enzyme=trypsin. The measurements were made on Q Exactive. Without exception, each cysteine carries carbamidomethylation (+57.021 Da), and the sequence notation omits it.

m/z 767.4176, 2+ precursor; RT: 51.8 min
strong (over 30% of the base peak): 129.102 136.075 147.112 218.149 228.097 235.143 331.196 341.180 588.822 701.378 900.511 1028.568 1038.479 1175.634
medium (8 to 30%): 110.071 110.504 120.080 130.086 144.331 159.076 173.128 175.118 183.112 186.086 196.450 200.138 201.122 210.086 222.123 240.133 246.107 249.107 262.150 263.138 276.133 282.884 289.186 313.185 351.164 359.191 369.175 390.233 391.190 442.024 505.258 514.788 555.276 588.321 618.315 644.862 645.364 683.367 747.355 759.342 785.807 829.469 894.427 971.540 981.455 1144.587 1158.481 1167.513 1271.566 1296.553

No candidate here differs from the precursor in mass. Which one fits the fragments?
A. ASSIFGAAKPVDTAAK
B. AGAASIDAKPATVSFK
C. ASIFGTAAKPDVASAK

Answer: A

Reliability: 0.99
Peak annotations:
y7 701.378
y1-H2O 129.102
b3-H2O 228.097
y11 1028.568
y12 1175.634
y2 218.149
b4-H2O 341.180
y1 147.112
y12++ iso1 588.822
y9 900.511
a4 331.196
Imm-F 120.080
y12++ 588.321
y4 390.233
b3 246.107
y2-H2O 200.138
y1-NH3 130.086
y10 971.540
y8 829.469
y7-H2O 683.367
y13++ iso1 645.364
b2 159.076
b4 359.191
b12 1144.587
y11++ 514.788
y2-NH3 201.122
int FGA 276.133
y5 505.258
y13++ 644.862
int PVDTAA 555.276
y3 289.186